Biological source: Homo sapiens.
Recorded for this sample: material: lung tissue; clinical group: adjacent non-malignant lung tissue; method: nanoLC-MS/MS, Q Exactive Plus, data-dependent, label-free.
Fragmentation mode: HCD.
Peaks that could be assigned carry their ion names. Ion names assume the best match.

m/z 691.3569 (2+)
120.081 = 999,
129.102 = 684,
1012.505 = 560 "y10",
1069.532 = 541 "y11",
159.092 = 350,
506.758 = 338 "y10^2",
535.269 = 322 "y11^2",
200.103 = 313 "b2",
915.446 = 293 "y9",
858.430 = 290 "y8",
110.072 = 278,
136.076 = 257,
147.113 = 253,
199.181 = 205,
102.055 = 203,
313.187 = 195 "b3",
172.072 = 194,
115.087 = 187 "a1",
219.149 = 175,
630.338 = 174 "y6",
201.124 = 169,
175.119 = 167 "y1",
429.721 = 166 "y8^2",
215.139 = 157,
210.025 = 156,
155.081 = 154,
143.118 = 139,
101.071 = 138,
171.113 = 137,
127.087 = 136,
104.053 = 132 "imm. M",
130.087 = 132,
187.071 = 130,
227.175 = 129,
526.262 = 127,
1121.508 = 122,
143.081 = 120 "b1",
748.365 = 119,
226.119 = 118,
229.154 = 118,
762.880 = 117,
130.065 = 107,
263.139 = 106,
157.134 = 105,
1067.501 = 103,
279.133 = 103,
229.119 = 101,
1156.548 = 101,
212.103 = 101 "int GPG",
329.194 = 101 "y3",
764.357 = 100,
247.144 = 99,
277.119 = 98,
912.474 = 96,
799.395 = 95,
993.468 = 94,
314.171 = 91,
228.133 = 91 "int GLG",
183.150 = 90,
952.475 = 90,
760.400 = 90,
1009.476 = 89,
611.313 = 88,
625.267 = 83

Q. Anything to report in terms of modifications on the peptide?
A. Yes, the peptide has carbamylation on the N-terminus.

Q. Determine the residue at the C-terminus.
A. R (arginine).

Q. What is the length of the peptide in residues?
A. 14 amino acid residues.

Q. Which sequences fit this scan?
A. {"(+43.01)-VGLGPGPMGLMGPR": "confident"}

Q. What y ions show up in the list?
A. y1, y3, y6, y8, y9, y10 and y11.

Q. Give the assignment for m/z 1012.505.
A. Peak at m/z 1012.505, assigned y10: the last 10 residues (PGPMGLMGPR), charge 1+.

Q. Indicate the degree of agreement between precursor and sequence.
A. The error is -1.0 ppm relative to the theoretical m/z of 691.3576.